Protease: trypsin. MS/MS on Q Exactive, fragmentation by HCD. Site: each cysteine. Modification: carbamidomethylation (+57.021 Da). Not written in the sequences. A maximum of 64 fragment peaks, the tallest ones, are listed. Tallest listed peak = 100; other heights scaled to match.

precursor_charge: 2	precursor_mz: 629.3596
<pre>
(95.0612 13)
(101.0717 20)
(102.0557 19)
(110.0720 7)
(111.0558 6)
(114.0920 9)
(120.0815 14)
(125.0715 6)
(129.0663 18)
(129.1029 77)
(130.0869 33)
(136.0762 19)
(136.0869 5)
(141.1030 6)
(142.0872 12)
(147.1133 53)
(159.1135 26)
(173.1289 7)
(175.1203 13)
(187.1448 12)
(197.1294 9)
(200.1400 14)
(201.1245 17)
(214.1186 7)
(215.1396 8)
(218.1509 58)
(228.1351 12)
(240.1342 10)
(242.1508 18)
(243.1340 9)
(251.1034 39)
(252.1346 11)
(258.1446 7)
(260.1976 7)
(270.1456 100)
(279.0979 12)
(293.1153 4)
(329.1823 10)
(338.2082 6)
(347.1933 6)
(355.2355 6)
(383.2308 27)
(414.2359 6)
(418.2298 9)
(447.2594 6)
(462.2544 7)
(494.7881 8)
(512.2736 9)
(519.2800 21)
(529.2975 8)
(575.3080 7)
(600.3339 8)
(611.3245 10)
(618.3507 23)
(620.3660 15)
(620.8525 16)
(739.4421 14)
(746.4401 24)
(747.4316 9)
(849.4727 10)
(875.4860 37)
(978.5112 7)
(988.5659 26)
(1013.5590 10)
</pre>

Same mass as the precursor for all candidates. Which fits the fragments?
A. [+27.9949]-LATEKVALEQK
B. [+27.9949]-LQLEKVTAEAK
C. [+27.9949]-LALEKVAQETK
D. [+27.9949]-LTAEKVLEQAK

Chosen: B ([+27.9949]-LQLEKVTAEAK).

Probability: 90%
Annotated peaks:
* 147.1133 = y1
* 218.1509 = y2
* 347.1933 = y3
* 418.2298 = y4
* 519.2800 = y5
* 618.3507 = y6
* 746.4401 = y7
* 875.4860 = y8
* 988.5659 = y9
* 494.7881 = y9++
* 142.0872 = b1
* 270.1456 = b2
* 383.2308 = b3
* 512.2736 = b4
* 739.4421 = b6
* 129.1029 = y1-H2O
* 130.0869 = y1-NH3
* 200.1400 = y2-H2O
* 201.1245 = y2-NH3
* 329.1823 = y3-H2O
* 600.3339 = y6-H2O
* 252.1346 = b2-H2O
* 447.2594 = b8-H2O++
* 114.0920 = a1
* 242.1508 = a2
* 355.2355 = a3
* 620.8525 = precursor-NH3++
* 215.1396 = internal LE-CO
* 240.1342 = internal EK-H2O
* 243.1340 = internal LE
* 258.1446 = internal EK
* 101.0717 = imm(Q)
* 102.0557 = imm(E)